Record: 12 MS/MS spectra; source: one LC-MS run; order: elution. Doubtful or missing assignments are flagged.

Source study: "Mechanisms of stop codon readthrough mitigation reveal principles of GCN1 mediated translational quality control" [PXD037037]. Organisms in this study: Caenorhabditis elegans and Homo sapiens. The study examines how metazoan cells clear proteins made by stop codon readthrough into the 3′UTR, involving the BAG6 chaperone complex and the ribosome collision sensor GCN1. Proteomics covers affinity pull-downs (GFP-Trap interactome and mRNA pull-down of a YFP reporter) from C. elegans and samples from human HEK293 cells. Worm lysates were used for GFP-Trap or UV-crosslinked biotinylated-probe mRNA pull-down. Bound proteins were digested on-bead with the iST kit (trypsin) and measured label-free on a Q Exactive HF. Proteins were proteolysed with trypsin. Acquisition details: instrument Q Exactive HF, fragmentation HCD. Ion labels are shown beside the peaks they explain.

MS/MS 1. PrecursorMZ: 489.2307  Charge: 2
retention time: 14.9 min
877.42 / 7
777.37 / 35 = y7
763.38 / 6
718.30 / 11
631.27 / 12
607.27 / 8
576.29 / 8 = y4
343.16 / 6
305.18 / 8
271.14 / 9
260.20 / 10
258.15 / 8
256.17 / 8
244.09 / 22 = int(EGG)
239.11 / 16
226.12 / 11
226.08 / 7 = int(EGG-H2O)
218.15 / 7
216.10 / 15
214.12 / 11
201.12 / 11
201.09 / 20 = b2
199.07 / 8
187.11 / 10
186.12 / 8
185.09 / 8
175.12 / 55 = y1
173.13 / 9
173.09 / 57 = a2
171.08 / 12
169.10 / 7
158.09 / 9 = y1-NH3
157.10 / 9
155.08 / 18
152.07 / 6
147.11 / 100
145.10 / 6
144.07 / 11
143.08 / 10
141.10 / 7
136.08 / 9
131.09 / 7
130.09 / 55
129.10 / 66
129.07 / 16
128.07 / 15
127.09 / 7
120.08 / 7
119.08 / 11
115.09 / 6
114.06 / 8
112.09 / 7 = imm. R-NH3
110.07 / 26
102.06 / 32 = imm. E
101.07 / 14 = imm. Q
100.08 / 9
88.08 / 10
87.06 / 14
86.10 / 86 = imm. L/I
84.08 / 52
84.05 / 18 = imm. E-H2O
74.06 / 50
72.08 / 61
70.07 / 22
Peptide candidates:
1) AEGGSC(+57.02)QLR 0.85
2) other 0.15
Mods: carbamidomethylation on C6; Elemental formula: C37H64N14O15S; Error: +7.4 ppm; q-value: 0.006; Order taken from the database: A1-E2, G3-S5, C6-L8

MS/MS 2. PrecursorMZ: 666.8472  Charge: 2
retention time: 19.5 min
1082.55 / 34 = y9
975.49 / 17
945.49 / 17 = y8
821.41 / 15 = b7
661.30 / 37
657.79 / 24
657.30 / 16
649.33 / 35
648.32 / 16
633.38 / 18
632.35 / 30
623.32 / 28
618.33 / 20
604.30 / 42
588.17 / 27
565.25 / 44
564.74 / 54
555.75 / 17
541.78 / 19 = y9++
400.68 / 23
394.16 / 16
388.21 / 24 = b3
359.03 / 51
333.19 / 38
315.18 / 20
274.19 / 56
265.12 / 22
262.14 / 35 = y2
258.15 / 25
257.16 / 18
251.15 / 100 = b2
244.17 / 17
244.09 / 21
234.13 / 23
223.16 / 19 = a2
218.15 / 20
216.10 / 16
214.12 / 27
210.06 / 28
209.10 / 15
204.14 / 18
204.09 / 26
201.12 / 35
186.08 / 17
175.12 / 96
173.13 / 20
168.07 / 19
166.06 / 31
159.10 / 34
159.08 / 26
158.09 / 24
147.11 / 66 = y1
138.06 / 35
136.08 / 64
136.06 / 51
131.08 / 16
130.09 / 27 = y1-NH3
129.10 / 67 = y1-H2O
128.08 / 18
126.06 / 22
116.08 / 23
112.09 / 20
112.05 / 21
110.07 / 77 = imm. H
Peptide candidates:
1) LHHAFTNHIDK 0.98
Mods: none; Elemental formula: C60H89N19O16; Error: +4.8 ppm; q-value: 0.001; Order taken from the database: L1-H2, A4-N7, H8-I9

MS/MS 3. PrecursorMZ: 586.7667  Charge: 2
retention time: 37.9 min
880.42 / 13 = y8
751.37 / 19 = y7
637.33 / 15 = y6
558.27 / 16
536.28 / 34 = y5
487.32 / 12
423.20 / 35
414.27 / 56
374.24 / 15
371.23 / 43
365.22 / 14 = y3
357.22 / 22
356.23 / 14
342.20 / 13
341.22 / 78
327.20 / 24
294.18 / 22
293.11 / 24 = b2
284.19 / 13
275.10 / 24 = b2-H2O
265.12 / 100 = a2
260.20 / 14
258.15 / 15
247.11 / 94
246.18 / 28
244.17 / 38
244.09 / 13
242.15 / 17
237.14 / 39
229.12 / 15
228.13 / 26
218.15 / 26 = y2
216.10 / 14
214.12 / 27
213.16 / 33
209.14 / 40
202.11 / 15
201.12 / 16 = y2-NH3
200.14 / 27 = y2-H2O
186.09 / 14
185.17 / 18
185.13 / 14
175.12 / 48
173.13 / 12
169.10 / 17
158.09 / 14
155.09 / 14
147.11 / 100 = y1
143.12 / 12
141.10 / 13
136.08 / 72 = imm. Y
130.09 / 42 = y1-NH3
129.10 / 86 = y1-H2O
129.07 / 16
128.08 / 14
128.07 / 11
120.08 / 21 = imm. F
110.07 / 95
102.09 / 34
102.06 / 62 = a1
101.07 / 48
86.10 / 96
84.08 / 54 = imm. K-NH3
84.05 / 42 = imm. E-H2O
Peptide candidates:
1) EYENTGNFAK 0.99
Mods: none; Elemental formula: C51H73N13O19; Error: +3.6 ppm; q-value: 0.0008; Order taken from the database: E1-Y2, G6-N7

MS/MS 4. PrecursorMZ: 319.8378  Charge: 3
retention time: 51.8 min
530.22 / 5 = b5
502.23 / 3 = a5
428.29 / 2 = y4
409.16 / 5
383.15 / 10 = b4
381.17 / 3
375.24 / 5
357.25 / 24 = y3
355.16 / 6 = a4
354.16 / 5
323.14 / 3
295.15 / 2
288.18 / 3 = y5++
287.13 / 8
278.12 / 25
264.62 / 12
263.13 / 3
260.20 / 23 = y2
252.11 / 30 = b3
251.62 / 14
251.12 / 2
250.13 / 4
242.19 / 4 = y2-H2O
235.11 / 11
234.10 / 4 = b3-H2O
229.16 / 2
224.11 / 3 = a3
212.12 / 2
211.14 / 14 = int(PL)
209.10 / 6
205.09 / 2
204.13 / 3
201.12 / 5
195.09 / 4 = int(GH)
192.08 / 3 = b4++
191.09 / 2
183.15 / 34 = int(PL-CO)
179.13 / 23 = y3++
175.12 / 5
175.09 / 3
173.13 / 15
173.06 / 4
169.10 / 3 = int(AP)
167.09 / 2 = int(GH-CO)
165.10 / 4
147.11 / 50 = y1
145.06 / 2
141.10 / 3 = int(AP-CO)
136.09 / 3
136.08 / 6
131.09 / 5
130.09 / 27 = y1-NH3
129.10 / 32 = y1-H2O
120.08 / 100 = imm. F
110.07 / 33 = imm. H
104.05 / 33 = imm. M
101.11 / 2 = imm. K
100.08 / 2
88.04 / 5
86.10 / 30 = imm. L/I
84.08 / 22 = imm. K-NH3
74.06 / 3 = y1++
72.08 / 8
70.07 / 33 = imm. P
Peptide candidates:
1) GGHMFAPLK 0.99
Mods: none; Elemental formula: C44H68N12O10S; Error: +1.4 ppm; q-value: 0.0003; Order taken from the database: G1-H3

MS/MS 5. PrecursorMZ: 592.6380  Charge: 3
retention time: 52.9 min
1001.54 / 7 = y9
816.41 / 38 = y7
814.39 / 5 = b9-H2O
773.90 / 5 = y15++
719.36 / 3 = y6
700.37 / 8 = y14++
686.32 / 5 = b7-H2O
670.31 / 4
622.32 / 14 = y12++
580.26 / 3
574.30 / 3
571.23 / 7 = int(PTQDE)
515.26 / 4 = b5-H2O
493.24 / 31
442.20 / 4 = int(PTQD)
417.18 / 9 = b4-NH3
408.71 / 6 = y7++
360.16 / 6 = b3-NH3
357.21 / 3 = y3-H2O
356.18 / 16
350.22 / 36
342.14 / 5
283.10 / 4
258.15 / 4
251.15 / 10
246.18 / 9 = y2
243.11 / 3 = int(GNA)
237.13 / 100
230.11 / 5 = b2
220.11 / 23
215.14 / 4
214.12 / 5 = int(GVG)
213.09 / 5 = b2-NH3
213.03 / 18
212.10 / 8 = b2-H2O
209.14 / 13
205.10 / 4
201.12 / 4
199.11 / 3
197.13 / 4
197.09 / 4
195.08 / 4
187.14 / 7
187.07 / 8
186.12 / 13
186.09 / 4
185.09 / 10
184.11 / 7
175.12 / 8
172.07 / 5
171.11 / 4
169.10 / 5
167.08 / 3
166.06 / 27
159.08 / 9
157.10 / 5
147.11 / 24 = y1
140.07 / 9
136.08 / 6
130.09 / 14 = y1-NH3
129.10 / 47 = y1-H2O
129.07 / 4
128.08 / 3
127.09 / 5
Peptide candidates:
1) QTFGVGNAGKPTQDEVK 0.99
Mods: none; Elemental formula: C76H122N22O27; Error: +4.0 ppm; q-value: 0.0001; Order taken from the database: Q1-T2, G4-V5, G6-A8, G9-K10, T12-E15

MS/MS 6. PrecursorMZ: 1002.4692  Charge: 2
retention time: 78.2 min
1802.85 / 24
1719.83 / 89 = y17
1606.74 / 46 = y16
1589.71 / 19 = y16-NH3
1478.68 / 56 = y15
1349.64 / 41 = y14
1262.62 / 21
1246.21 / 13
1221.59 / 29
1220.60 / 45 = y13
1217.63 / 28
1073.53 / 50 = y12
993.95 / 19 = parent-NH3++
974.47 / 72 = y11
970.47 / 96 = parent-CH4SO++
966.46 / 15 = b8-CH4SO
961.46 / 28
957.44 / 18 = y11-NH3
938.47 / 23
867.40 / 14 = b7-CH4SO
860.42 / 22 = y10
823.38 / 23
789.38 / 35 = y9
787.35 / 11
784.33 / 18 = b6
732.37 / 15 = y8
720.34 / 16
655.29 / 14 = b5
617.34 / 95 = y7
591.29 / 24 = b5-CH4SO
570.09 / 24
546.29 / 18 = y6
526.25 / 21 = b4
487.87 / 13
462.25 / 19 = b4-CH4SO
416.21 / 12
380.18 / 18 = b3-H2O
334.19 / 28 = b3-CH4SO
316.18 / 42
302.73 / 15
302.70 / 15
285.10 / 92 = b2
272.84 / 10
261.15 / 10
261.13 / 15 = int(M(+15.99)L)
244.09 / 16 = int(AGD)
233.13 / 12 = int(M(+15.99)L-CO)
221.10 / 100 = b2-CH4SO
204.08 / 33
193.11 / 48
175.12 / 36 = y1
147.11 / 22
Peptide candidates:
1) HM(+15.99)LQEEFVNAGDASGAGVR 0.99
Mods: oxidation on M2; Elemental formula: C83H130N26O30S; Error: +3.6 ppm; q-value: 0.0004; Order taken from the database: H1-M2, S14-V18

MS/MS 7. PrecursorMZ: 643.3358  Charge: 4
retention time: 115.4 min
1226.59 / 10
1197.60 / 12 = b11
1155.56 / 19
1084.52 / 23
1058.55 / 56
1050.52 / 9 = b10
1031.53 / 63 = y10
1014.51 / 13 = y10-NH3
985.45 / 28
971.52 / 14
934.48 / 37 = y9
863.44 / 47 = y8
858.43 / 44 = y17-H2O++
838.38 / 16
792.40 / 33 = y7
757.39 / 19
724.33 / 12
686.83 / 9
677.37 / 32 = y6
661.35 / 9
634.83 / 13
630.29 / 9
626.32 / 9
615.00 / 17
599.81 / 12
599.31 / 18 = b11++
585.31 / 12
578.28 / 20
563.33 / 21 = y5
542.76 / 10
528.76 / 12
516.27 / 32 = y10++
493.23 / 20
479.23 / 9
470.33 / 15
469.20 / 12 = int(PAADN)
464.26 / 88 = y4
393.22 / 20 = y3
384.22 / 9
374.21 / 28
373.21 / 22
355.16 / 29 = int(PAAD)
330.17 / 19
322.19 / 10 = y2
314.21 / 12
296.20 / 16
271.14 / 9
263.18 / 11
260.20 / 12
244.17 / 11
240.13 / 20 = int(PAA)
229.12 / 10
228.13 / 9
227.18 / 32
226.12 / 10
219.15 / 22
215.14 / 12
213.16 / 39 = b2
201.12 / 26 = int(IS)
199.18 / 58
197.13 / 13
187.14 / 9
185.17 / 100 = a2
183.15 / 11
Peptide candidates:
1) VISGSQQHVNFVAATPAADNVAAFR 0.99
Mods: none; Elemental formula: C113H176N34O35; Error: +4.0 ppm; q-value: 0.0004; Order taken from the database: V1-I2, S3-N10, V12-T15, F24-R25

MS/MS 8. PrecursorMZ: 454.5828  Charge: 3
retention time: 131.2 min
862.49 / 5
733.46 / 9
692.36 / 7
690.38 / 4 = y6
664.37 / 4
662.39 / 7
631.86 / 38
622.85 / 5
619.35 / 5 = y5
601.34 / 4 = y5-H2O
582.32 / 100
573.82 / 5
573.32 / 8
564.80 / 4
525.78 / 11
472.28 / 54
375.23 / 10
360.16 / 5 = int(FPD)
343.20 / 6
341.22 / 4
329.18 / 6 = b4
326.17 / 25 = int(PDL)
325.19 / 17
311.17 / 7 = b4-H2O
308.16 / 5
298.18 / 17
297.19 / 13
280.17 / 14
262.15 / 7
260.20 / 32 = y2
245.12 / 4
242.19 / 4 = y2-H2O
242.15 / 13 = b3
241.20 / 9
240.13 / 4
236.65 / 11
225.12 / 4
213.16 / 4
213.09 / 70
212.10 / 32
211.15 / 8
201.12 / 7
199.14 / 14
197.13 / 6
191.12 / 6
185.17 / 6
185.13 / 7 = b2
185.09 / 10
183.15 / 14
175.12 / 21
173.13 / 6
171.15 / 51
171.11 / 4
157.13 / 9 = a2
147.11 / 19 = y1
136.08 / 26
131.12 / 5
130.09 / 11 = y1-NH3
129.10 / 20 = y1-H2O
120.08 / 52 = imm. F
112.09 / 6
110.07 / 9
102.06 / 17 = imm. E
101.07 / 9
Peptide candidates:
1) LAGSLTEAFPDLK 0.99
Mods: none; Elemental formula: C62H100N14O20; Error: +2.0 ppm; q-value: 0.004; Order taken from the database: L1-A2, L5-E7, F9-D11

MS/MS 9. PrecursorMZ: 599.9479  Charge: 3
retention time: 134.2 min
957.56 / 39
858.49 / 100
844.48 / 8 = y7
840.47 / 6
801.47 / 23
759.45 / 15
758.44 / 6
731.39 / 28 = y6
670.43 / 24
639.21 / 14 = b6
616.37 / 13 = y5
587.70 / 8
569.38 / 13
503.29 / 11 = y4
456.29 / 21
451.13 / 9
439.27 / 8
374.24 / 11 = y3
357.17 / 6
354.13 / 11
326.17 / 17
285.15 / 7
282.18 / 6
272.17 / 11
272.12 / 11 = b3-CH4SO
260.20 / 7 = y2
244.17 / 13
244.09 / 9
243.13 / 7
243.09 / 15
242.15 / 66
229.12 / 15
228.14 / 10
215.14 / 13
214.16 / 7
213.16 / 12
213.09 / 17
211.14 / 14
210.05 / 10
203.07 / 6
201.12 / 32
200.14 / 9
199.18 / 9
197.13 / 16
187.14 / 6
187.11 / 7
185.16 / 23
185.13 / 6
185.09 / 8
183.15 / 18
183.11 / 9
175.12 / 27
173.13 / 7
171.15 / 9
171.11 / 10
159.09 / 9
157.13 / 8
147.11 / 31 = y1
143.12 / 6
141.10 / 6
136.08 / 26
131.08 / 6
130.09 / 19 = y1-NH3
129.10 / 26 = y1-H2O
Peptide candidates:
1) TSM(+15.99)GMDISDLDLENIK 0.50
2) TSMGM(+15.99)DISDLDLENIK 0.40
The peaks do not settle the modification site.

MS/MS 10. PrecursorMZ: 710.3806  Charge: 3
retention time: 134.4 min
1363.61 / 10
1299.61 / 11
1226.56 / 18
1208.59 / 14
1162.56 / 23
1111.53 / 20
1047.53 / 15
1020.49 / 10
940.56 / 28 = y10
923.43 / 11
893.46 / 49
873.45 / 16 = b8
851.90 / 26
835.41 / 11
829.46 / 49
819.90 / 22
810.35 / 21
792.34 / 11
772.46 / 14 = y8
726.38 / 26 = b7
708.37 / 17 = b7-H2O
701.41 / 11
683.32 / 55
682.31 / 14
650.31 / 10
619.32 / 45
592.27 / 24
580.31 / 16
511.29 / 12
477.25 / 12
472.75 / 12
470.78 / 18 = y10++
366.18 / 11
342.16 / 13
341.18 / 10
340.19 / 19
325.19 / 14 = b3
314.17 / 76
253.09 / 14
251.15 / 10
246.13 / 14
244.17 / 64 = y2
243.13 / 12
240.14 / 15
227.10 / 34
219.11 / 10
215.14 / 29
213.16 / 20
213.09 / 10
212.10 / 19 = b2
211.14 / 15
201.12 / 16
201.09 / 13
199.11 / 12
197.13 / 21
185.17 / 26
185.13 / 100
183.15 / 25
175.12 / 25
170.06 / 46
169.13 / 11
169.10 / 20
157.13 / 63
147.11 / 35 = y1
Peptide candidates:
1) NPLNSTVFAASSPAATVASVPK 0.90
Mods: none; Elemental formula: C94H153N25O31; Error: +1.7 ppm; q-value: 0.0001; Order taken from the database: N1-P2, N4-V7, A9-S12, P13-A14, A15-V20
Another precursor seems to contribute: LAEIPELHDSMPLPYM(+15.99)TR (3+), giving 175.12 is y1, 185.13 is b2, 314.17 is b3, 683.32 is y5, 893.46 is y7, 1111.53 is y9, 1226.56 is y10

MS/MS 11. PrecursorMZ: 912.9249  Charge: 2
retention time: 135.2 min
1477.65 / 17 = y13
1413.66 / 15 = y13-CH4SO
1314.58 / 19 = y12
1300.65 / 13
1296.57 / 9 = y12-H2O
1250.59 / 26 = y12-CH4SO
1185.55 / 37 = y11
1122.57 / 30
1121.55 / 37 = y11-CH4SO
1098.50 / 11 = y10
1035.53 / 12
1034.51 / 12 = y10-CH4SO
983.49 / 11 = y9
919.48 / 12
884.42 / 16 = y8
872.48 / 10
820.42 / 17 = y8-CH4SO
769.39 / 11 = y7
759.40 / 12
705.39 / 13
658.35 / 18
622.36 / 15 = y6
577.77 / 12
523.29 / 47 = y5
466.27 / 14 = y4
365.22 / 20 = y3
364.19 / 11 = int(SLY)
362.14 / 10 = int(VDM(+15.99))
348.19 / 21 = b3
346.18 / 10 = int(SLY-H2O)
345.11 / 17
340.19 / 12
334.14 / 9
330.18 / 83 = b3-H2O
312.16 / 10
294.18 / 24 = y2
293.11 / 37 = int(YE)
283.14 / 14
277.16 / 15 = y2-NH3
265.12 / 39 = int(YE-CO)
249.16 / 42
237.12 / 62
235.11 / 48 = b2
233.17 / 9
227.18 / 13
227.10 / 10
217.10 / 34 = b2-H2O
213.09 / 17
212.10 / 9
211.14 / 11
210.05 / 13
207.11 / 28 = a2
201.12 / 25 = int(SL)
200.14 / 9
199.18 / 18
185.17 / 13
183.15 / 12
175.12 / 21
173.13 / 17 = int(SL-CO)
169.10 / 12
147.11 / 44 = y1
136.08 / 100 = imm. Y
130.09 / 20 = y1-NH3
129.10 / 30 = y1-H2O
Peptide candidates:
1) FSLYESDVDM(+15.99)VGTAFK 0.99
Mods: oxidation on M10; Elemental formula: C82H121N17O28S; Error: +3.5 ppm; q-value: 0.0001; Order taken from the database: F1-S2

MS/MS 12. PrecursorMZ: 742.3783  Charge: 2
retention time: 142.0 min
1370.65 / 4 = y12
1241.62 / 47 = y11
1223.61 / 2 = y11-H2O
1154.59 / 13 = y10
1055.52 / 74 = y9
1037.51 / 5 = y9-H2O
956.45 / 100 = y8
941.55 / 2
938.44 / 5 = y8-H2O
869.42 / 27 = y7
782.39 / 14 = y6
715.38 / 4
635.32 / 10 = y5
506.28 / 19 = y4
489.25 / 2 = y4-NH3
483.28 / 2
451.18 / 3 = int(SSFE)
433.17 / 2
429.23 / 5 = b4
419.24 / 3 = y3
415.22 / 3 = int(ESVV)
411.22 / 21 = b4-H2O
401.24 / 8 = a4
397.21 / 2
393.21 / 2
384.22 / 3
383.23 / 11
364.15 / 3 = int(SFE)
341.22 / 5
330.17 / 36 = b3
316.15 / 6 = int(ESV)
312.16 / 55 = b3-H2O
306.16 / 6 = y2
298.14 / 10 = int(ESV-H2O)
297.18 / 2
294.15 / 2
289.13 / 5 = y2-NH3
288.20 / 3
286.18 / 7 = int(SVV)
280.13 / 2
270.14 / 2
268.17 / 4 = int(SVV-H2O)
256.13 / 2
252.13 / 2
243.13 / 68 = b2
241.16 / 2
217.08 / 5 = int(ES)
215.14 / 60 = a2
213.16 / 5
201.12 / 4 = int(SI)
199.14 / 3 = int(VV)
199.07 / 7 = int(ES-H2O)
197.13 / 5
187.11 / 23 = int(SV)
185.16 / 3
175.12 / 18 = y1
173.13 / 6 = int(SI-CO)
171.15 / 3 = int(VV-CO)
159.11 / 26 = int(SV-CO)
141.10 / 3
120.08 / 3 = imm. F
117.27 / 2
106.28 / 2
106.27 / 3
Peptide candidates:
1) LESVVSSFESIMR 0.99
Mods: none; Elemental formula: C64H106N16O22S; Error: +2.2 ppm; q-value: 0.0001; Order taken from the database: none